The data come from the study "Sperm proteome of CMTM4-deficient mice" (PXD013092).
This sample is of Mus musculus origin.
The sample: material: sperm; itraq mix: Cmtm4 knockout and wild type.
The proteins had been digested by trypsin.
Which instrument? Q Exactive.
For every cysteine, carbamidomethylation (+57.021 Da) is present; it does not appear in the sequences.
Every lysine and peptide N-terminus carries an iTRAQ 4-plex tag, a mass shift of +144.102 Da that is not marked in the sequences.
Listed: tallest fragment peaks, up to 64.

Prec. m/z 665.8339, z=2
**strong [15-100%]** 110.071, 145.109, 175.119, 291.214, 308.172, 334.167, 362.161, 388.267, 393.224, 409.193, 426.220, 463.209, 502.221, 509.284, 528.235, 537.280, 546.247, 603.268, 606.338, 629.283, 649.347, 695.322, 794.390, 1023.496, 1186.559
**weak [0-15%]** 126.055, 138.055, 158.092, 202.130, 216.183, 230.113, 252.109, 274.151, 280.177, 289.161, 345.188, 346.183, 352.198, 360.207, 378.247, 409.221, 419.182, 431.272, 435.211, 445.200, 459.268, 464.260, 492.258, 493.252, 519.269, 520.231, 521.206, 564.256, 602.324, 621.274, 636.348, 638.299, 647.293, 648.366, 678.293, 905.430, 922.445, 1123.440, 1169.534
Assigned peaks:
- 175.119: y1
- 289.161: y2
- 426.220: y3
- 638.299: y5
- 695.322: y6
- 794.390: y7
- 922.445: y8
- 1023.496: y9
- 308.172: b1
- 409.221: b2
- 537.280: b3
- 636.348: b4
- 158.092: y1-NH3
- 409.193: y3-NH3
- 621.274: y5-NH3
- 678.293: y6-NH3
- 905.430: y8-NH3
- 519.269: b3-H2O
- 280.177: a1
- 509.284: a3
- 230.113: internal TQ
- 252.109: internal HN
- 110.071: immonium H
- 145.109: intact tag
Proposed peptide: YTQVGPDHNR - 0.99
Modified residues: only the fixed ones | Molecular formula: C54[13C]3H87N18[15N]O18 | Calculated monoisotopic mass: 1329.6547 Da | Precursor mass error: -1.1 ppm | Backbone bonds with an ion: 8 of 9 | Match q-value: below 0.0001 | Species: Mus musculus